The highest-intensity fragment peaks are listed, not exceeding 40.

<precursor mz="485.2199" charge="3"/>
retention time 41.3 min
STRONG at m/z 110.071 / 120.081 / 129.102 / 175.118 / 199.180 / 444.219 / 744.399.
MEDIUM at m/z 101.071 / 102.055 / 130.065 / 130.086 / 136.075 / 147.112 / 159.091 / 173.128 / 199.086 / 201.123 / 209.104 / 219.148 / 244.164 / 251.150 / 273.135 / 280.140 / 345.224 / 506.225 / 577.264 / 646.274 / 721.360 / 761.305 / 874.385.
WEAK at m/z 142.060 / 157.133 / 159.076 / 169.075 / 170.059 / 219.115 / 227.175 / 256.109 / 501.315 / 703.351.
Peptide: NWAAHLDSDGPDR, probability 0.99
Modifications: none; Calculated mass: 1452.6382 Da; Mass error: -0.2 ppm; Source protein: Exportin-2 (Cse1, Q9XZU1); Residues: 74-86; Observed mass: 1452.638 Da; Order not fixed by the main ion series: N1-W2, S8-D9, G10-D12
Interpreted peaks: imm(H) (110.071), imm(W) (159.091), y1 (175.118), a2 (273.135), internal-AAH (280.140), y4 (444.219), y9^2 (506.225), y11^2 (577.264), y6 (646.274), y7 (761.305), y8 (874.385)

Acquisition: Taxonomy: Drosophila melanogaster. The digestion used trypsin. Which instrument and fragmentation? Q Exactive and HCD.